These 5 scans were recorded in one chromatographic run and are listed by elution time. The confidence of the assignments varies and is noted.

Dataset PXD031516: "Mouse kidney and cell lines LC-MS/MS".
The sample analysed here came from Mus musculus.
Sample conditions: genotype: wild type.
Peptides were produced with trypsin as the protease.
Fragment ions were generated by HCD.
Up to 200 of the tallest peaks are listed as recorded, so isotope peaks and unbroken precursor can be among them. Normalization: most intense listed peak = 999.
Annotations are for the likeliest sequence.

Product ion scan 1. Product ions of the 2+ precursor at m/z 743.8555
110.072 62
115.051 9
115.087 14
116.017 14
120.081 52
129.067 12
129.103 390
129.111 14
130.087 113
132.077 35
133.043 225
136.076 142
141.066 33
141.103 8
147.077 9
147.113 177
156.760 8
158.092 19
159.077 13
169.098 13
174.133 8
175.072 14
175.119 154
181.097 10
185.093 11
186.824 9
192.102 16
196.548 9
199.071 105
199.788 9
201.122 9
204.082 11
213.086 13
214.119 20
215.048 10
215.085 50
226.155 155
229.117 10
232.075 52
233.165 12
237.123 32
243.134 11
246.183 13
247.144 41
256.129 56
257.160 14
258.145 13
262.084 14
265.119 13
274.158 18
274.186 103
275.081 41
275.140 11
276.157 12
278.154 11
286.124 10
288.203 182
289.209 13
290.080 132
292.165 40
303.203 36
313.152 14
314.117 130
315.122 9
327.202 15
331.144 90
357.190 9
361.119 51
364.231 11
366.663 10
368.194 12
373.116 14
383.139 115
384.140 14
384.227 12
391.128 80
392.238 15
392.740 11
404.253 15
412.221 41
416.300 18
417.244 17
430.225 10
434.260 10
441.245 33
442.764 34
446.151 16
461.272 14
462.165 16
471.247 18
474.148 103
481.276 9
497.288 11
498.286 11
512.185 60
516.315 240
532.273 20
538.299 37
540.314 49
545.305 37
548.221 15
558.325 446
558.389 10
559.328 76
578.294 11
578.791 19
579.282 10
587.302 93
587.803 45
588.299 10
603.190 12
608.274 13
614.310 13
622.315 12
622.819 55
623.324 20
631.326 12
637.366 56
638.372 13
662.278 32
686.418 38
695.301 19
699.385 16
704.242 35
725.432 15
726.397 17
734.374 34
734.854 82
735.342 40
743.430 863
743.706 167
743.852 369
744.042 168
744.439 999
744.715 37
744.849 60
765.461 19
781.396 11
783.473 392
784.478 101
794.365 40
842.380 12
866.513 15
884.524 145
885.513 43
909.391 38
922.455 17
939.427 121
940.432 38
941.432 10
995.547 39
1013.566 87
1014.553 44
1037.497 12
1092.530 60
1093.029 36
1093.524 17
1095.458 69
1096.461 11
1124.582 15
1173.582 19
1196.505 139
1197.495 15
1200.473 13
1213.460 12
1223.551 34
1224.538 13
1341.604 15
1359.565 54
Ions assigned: 147.113: y1+; 246.183: y2+; 303.203: y3+; 404.253: y4+; 461.272: y5+; 558.325: y6+; 686.418: y7+; 783.473: y8+; 392.238: y8++; 884.524: y9+; 442.764: y9++; 1013.566: y10+; 1173.582: y11+; 587.302: y11++; 622.819: y12++; 314.117: b3+; 474.148: b4+; 603.190: b5+; 704.242: b6+; 129.103: y1-H2O+; 130.087: y1-NH3+; 540.314: y6-H2O+; 765.461: y8-H2O+; 866.513: y9-H2O+; 995.547: y10-H2O+; 498.286: y10-H2O++; 578.294: y11-H2O++; 578.791: y11-NH3++; 614.310: y12-NH3++; 116.017: a1+; 215.085: a2+; 286.124: a3+; 446.151: a4+; 734.854: prec-H2O++; 735.342: prec-NH3++; 743.852: prec++; 256.129: PGT internal; 258.145: TGV internal; 313.152: PGTG internal; 327.202: TPK internal; 331.144: VAC(cam) internal; 361.119: AC(cam)E internal; 373.116: C(cam)ET-H2O internal; 384.227: KPGT internal; 391.128: C(cam)ET internal; 412.221: PGTGV internal; 462.165: AC(cam)ET internal; 481.276: PKPGT internal; 538.299: PKPGTG internal; 133.043: C(cam) immonium; 315.122: b3+ isotope; 392.740: y8++ isotope; 559.328: y6+ isotope; 587.803: y11++ isotope; 623.324: y12++ isotope; 784.478: y8+ isotope
Ranking:
  C(pyrocam)VAC(cam)ETPKPGTGVK (moderate)

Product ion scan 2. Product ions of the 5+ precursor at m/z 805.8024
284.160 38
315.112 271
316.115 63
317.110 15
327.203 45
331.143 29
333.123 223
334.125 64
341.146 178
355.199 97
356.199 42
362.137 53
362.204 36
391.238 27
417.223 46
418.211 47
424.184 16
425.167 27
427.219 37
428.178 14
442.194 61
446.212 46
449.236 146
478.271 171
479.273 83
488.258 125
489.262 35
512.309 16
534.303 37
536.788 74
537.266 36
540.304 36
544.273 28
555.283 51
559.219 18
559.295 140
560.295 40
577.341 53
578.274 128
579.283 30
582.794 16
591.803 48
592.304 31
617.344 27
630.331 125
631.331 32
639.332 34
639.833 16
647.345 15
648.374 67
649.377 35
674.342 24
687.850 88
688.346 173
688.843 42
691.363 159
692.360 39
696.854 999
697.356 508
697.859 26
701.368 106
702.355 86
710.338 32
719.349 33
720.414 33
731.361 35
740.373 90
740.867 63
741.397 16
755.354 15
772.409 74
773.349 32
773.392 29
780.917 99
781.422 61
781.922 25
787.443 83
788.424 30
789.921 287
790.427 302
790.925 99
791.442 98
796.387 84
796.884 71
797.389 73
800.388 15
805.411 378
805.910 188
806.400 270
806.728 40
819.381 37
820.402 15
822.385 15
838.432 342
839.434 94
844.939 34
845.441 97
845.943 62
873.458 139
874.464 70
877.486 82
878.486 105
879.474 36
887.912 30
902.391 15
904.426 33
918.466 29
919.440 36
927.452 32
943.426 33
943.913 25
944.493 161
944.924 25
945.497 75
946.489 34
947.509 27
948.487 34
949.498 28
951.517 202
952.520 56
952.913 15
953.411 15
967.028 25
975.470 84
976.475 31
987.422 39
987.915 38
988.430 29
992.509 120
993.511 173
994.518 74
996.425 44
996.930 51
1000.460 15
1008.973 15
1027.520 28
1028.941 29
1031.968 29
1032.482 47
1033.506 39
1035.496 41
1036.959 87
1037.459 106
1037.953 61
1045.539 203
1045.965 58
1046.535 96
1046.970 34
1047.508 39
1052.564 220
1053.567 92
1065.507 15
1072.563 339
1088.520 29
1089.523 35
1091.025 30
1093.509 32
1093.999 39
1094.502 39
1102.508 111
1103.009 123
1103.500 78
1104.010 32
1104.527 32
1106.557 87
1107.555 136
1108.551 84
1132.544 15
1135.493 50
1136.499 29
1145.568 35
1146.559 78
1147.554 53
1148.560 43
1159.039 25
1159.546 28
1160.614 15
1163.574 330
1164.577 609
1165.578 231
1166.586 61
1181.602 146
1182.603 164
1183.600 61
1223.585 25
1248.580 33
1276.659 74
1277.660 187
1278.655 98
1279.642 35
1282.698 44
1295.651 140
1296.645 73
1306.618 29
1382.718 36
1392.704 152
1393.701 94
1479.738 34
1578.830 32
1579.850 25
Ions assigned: 417.223: y3+; 488.258: y4+; 559.295: y5+; 630.331: y6+; 701.368: y7+; 772.409: y8+; 873.458: y9+; 944.493: y10+; 1045.539: y11+; 1182.603: y12+; 591.803: y12++; 1382.718: y14+; 741.397: y15++; 1578.830: y16+; 789.921: y16++; 967.028: y19++; 1160.614: y23++; 544.273: b5+; 952.913: b17++; 996.425: b18++; 1045.965: b19++; 1102.508: b20++; 1159.039: b21++; 1027.520: y11-H2O+; 1164.577: y12-H2O+; 582.794: y12-H2O++; 1277.660: y13-H2O+; 639.332: y13-H2O++; 780.917: y16-H2O++; 844.939: y17-H2O++; 845.441: y17-NH3++; 943.913: b17-H2O++; 987.422: b18-H2O++; 1036.959: b19-H2O++; 1093.509: b20-H2O++; 284.160: PVS internal; 534.303: PVSLH internal; 489.262: y4+ isotope; 560.295: y5+ isotope; 592.304: y12++ isotope; 631.331: y6+ isotope; 639.833: y13-H2O++ isotope; 781.422: y16-H2O++ isotope; 781.922: y16-H2O++ 2nd isotope; 790.427: y16++ isotope; 790.925: y16++ 2nd isotope; 845.943: y17-NH3++ isotope; 874.464: y9+ isotope; 945.497: y10+ isotope; 953.411: b17++ isotope; 996.930: b18++ isotope; 1037.459: b19-H2O++ isotope; 1037.953: b19-H2O++ 2nd isotope; 1046.535: y11+ isotope; 1103.009: b20++ isotope; 1159.546: b21++ isotope; 1165.578: y12-H2O+ isotope; 1166.586: y12-H2O+ 2nd isotope; 1183.600: y12+ isotope; 1278.655: y13-H2O+ isotope
Ranking:
  TSQNLASSHTYDNFHSNSVLLQPVSLHTATAAAAANQR as its M+2 isotope (high)
Modified residues: none
Calculated mass: 4021.9631 Da
Matched intensity: 32%
Backbone bonds with an ion: 20 of 37

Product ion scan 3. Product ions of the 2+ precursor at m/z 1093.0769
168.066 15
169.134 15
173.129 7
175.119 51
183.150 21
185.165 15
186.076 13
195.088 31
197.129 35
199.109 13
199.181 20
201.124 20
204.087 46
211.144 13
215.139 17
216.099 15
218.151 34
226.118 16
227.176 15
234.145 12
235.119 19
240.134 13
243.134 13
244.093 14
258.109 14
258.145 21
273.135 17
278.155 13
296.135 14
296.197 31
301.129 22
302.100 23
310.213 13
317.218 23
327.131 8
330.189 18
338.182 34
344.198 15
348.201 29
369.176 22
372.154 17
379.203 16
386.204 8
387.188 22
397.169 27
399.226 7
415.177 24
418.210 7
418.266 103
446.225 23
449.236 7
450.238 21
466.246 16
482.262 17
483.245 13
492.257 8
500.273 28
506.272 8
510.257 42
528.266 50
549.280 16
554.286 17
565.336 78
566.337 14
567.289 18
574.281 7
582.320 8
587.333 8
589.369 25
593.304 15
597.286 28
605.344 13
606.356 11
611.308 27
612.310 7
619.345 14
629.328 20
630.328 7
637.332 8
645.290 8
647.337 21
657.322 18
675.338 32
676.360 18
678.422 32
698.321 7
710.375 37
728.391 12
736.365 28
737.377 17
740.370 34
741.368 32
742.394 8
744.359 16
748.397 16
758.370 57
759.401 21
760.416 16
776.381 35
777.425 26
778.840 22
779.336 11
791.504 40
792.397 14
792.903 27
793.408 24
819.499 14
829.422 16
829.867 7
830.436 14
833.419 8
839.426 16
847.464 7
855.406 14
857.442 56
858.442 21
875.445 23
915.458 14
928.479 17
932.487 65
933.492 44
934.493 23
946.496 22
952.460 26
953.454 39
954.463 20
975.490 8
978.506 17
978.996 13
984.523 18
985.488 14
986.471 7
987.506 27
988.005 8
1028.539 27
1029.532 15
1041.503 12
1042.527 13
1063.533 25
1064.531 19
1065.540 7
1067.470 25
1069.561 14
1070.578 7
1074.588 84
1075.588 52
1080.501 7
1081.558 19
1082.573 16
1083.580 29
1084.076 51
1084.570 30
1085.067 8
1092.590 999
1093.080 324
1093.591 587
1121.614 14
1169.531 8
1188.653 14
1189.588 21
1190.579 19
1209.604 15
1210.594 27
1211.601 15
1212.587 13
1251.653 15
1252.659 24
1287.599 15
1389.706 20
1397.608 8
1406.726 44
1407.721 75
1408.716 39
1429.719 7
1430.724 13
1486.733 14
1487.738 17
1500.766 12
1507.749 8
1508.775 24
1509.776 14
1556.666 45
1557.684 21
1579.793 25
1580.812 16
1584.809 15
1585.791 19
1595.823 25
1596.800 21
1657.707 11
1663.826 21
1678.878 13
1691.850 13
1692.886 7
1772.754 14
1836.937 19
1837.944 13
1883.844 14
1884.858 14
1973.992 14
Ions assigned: 278.155: y2+; 379.203: y3+; 450.238: y4+; 736.365: y7+; 932.487: y9+; 1063.533: y10+; 1210.594: y11+; 1406.726: y13+; 1507.749: y14+; 211.144: b2+; 348.201: b3+; 506.272: b5+; 605.344: b6+; 777.425: b8+; 1251.653: b12+; 915.458: y9-NH3+; 597.286: y11-NH3++; 830.436: y16-H2O++; 330.189: b3-H2O+; 587.333: b6-H2O+; 183.150: a2+; 933.492: y9+ isotope; 934.493: y9+ 2nd isotope; 1064.531: y10+ isotope; 1065.540: y10+ 2nd isotope; 1211.601: y11+ isotope; 1252.659: b12+ isotope; 1407.721: y13+ isotope; 1408.716: y13+ 2nd isotope
Ranking:
  LPHGTVATPVFMPVGTQATMK as its M+2 isotope (high)
Modified residues: none
Calculated mass: 2182.1279 Da
Matched intensity: 12%
Backbone bonds with an ion: 13 of 20

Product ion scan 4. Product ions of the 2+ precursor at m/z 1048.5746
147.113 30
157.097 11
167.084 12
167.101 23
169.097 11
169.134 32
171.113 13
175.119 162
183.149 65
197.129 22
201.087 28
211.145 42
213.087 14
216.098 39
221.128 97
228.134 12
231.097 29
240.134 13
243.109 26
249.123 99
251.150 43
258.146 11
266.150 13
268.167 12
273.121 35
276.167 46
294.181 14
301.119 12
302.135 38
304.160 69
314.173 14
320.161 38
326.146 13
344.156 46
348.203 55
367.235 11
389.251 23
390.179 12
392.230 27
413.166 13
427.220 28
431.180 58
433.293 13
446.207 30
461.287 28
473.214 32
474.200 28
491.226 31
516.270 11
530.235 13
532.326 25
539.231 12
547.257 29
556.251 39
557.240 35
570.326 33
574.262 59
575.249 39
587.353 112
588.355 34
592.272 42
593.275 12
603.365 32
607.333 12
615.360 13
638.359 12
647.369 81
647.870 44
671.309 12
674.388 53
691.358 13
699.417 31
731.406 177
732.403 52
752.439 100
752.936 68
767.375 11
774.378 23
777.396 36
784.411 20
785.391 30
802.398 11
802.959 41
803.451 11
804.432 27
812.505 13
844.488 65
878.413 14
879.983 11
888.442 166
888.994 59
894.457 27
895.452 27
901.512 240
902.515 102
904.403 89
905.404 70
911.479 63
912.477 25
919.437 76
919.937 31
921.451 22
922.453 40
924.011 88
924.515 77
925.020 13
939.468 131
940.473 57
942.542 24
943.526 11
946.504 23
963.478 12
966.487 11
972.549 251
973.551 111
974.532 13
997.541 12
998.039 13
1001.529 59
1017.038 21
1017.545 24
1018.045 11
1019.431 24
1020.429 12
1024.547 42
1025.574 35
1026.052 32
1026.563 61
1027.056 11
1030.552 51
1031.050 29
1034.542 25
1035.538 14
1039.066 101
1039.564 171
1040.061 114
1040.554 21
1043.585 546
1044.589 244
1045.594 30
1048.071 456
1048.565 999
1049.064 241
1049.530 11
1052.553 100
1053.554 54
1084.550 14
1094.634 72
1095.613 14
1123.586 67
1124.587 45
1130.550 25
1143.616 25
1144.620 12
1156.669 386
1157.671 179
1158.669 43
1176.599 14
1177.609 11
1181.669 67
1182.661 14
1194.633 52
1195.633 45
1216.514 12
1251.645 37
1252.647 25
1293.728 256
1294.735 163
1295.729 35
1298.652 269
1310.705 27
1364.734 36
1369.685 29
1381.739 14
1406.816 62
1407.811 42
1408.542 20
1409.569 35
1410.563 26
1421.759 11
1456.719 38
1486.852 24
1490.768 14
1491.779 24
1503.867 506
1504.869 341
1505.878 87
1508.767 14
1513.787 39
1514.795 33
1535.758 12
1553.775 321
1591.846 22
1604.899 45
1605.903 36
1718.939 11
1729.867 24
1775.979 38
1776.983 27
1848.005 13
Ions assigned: 175.119: y1+; 276.167: y2+; 389.251: y3+; 587.353: y5+; 674.388: y6+; 731.406: y7+; 844.488: y8+; 901.512: y9+; 972.549: y10+; 1043.585: y11+; 1156.669: y12+; 1293.728: y13+; 647.369: y13++; 1406.816: y14+; 1503.867: y15+; 752.439: y15++; 802.959: y16++; 1775.979: y18+; 924.011: y19++; 997.541: y20++; 249.123: b2+; 320.161: b3+; 491.226: b5+; 592.272: b6+; 939.468: b9+; 1052.553: b10+; 1123.586: b11+; 1194.633: b12+; 1251.645: b13+; 1364.734: b14+; 1421.759: b15+; 570.326: y5-NH3+; 1025.574: y11-H2O+; 1026.563: y11-NH3+; 638.359: y13-H2O++; 1486.852: y15-NH3+; 879.983: y18-NH3++; 473.214: b5-H2O+; 474.200: b5-NH3+; 574.262: b6-H2O+; 575.249: b6-NH3+; 785.391: b8-NH3+; 921.451: b9-H2O+; 1034.542: b10-H2O+; 1490.768: b16-H2O+; 221.128: a2+; 911.479: a9+; 1039.066: prec-H2O++; 1039.564: prec-NH3++; 1048.071: prec++; 171.113: GL internal; 183.149: PL-CO internal; 211.145: PL internal; 216.098: NT internal; 228.134: GLG internal; 240.134: LGS-H2O internal; 243.109: AGN internal; 251.150: LH internal; 258.146: LGS internal; 273.121: GNT internal; 344.156: AGNT internal; 348.203: PLH internal; 390.179: FAGN internal; 461.287: PLHL internal; 532.326: PLHLA internal; 603.365: PLHLAA internal; 588.355: y5+ isotope; 593.275: b6+ isotope; 647.870: y13++ isotope; 732.403: y7+ isotope; 752.936: y15++ isotope; 902.515: y9+ isotope; 912.477: a9+ isotope; 922.453: b9-H2O+ isotope; 924.515: y19++ isotope; 925.020: y19++ 2nd isotope; 940.473: b9+ isotope; 973.551: y10+ isotope; 998.039: y20++ isotope; 1035.538: b10-H2O+ isotope; 1040.061: prec-NH3++ isotope; 1040.554: prec-NH3++ 2nd isotope; 1044.589: y11+ isotope; 1045.594: y11+ 2nd isotope; 1048.565: prec++ isotope; 1049.064: prec++ 2nd isotope; 1053.554: b10+ isotope; 1124.587: b11+ isotope; 1157.671: y12+ isotope; 1158.669: y12+ 2nd isotope; 1195.633: b12+ isotope; 1252.647: b13+ isotope; 1294.735: y13+ isotope; 1295.729: y13+ 2nd isotope; 1407.811: y14+ isotope; 1491.779: b16-H2O+ isotope; 1504.869: y15+ isotope; 1505.878: y15+ 2nd isotope; 1776.983: y18+ isotope
Ranking:
  TFAGNTPLHLAAGLGSPTLTR as its M+1 isotope (very high)
Modified residues: none
Calculated mass: 2094.1222 Da
Matched intensity: 74%
Backbone bonds with an ion: 18 of 20

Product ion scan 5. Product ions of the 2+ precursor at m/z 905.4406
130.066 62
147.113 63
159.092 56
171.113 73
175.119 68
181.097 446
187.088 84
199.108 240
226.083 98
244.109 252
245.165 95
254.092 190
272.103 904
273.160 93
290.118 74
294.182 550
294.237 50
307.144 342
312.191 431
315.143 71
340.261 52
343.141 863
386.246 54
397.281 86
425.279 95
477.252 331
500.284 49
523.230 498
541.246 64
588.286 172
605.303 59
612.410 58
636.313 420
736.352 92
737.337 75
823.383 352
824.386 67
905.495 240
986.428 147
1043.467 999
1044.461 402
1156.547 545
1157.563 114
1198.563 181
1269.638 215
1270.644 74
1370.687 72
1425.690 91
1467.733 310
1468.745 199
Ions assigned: 147.113: y1+; 307.144: y2+; 477.252: y4+; 605.303: y5+; 736.352: y6+; 823.383: y7+; 1043.467: y9+; 1156.547: y10+; 1269.638: y11+; 1370.687: y12+; 1467.733: y13+; 272.103: b2+; 343.141: b3+; 541.246: b5+; 290.118: y2-NH3+; 588.286: y5-NH3+; 254.092: b2-H2O+; 523.230: b5-H2O+; 636.313: b6-H2O+; 244.109: a2+; 315.143: a3+; 171.113: IG internal; 181.097: PT-H2O internal; 199.108: PT internal; 294.182: PTL-H2O internal; 312.191: PTL internal; 425.279: PTLI internal; 159.092: W immonium; 824.386: y7+ isotope; 1044.461: y9+ isotope; 1270.644: y11+ isotope; 1468.745: y13+ isotope
Ranking:
  (fo)-GWAPTLIGYSMQGLC(cam)K (high)
Modified residues: formylation on the N-terminus and carbamidomethylation on C15
Calculated mass: 1808.8590 Da
Error: +4.2 ppm
Matched intensity: 85%
Backbone bonds with an ion: 12 of 15